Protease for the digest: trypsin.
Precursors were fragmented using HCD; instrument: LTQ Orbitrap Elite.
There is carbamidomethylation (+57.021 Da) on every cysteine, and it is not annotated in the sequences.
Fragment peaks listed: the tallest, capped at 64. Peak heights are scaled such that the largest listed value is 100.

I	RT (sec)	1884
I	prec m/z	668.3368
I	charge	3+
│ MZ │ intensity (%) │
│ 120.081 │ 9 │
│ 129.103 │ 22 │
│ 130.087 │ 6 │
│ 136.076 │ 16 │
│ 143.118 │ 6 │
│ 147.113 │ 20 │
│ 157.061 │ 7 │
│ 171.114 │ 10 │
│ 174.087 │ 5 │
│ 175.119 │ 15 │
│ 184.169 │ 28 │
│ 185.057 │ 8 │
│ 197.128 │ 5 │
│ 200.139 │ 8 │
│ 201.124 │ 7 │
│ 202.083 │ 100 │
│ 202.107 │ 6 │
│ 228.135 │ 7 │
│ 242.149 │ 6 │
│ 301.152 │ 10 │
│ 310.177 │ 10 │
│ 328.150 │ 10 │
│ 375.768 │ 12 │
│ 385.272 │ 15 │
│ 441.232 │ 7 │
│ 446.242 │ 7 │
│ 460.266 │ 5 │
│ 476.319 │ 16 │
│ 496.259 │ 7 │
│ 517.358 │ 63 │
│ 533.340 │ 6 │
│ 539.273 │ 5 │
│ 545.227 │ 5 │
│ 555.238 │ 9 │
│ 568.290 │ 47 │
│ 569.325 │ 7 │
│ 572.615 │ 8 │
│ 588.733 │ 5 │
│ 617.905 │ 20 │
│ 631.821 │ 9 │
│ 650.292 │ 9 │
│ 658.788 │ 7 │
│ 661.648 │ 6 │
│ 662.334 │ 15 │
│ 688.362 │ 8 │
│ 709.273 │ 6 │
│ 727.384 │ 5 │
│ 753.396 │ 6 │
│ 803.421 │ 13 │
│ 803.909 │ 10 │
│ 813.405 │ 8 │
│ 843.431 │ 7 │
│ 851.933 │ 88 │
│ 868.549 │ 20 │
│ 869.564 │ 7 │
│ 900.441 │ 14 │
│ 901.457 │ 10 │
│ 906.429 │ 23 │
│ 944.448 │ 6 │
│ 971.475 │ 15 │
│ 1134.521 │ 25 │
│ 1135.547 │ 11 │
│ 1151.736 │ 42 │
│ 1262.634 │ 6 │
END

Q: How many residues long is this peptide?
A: A total of 17 residues.

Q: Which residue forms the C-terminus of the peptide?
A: R, arginine.

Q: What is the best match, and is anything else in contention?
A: SNVPTELKYASSHEWVR 99%

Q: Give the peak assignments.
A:
- 175.119: y1
- 460.266: y3
- 813.405: y6
- 900.441: y7
- 971.475: y8
- 1134.521: y9
- 1262.634: y10
- 631.821: y10^2
- 688.362: y11^2
- 851.933: y14^2
- 568.290: y14^3
- 901.457: y15^2
- 202.083: b2
- 301.152: b3
- 843.431: y14-NH3^2
- 185.057: b2-NH3
- 906.429: b16-NH3^2
- 174.087: a2
- 662.334: parent-H2O^3
- 197.128: int. VP
- 328.150: int. PTE
- 441.232: int. PTEL
- 136.076: Imm-Y